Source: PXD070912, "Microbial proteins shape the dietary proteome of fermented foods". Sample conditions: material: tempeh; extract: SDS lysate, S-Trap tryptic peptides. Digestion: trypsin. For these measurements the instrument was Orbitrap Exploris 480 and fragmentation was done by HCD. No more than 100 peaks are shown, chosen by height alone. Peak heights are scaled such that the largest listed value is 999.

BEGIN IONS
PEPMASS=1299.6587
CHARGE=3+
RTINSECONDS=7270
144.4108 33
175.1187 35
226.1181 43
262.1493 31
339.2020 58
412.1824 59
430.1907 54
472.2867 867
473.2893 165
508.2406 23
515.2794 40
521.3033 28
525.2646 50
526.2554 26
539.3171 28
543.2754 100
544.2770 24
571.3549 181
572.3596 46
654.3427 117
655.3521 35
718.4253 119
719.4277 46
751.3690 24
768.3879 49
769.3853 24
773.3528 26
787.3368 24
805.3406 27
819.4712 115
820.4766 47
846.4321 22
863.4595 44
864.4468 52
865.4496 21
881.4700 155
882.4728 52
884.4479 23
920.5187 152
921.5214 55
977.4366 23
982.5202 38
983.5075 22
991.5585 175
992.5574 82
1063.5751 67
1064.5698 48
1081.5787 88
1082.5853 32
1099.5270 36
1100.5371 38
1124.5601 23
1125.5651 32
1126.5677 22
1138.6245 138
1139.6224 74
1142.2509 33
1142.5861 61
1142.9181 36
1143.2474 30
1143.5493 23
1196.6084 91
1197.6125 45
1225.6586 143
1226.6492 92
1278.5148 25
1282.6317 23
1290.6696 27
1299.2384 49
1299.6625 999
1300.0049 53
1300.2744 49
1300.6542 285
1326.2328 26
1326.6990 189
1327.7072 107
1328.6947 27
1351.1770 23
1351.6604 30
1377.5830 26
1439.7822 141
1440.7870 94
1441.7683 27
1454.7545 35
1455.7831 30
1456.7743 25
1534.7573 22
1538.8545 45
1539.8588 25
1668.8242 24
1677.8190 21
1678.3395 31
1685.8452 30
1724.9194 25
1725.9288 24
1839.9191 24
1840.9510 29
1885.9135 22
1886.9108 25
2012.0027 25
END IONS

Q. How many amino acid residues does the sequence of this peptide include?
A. Number of residues: 36.

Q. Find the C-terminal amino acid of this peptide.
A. Arginine (R).

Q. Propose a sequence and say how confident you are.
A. LNDSLPQITVDPDNYTVTADGEVLTSFATTFVPLSR
How sure: very strong
Other contenders: n/a

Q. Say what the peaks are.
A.
* 175.12 = y1
* 226.12 = int PQ
* 262.15 = y2
* 339.20 = int LPQ
* 412.18 = b4-H2O
* 430.19 = b4
* 472.29 = y4
* 473.29 = y4 iso1
* 515.28 = a5
* 525.26 = b5-H2O
* 526.26 = b5-NH3
* 539.32 = int PQITV
* 543.28 = b5
* 544.28 = b5 iso1
* 571.35 = y5
* 572.36 = y5 iso1
* 654.34 = int PQITVD
* 655.35 = int PQITVD iso1
* 718.43 = y6
* 719.43 = y6 iso1
* 751.37 = b7-NH3
* 768.39 = b7
* 769.39 = b7 iso1
* 819.47 = y7
* 820.48 = y7 iso1
* 863.46 = b8-H2O
* 864.45 = b8-NH3
* 865.45 = b8-NH3 iso1
* 881.47 = b8
* 882.47 = b8 iso1
* 920.52 = y8
* 921.52 = y8 iso1
* 982.52 = b9
* 991.56 = y9
* 992.56 = y9 iso1
* 1063.58 = b10-H2O
* 1064.57 = b10-H2O iso1
* 1081.58 = b10
* 1082.59 = b10 iso1
* 1138.62 = y10
* 1139.62 = y10 iso1
* 1196.61 = b11
* 1197.61 = b11 iso1
* 1225.66 = y11
* 1326.70 = y12
* 1327.71 = y12 iso1
* 1351.18 = y25^2
* 1439.78 = y13
* 1440.79 = y13 iso1
* 1538.85 = y14
* 1539.86 = y14 iso1
* 1668.82 = y31-H2O^2
* 1677.82 = y31^2
* 1724.92 = y16
* 1725.93 = y16 iso1
* 1885.91 = b17
* 1886.91 = b17 iso1
* 2012.00 = y19

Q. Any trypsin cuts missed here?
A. No missed sites.